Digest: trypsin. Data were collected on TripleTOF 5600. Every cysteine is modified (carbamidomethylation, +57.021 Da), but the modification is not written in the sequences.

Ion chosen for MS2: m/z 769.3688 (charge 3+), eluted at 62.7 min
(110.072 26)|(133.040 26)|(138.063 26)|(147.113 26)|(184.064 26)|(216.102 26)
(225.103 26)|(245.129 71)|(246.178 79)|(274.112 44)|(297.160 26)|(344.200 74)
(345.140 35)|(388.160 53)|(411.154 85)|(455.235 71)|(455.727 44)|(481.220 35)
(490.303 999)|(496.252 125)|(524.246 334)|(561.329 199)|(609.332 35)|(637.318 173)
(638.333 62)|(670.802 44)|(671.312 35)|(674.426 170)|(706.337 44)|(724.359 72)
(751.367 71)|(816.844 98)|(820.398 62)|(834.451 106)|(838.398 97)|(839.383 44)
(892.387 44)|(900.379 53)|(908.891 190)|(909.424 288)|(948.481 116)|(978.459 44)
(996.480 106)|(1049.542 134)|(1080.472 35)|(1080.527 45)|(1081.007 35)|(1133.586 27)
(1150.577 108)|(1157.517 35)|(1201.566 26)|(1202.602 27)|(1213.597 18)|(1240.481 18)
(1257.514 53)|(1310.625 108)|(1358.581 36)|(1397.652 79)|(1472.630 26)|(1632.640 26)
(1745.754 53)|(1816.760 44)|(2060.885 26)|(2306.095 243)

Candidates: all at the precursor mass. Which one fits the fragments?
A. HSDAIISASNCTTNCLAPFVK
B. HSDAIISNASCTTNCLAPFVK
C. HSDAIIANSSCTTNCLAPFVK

B fits best. Matched b and y ions per candidate: 22 for A, 24 for B and 22 for C.

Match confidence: almost certain, 99%
Assigned peaks:
y1: 147.113
y2: 246.178
y4: 490.303
y5: 561.329
y6: 674.426
y7: 834.451
y8: 948.481
y9: 1049.542
y10: 1150.577
y11: 1310.625
y12: 1397.652
b2: 225.103
b5: 524.246
b6: 637.318
b7: 724.359
b8: 838.398
b10: 996.480
b13: 1358.581
b14: 1472.630
b15++: 816.844
b16: 1745.754
b17: 1816.760
b17++: 908.891
b19: 2060.885
y10-NH3: 1133.586
b8-H2O: 820.398
b10-H2O: 978.459
b13-H2O++: 670.802
b17-NH3++: 900.379
a5: 496.252
a6: 609.332
prec: 2306.095
internal PF: 245.129
H immonium: 110.072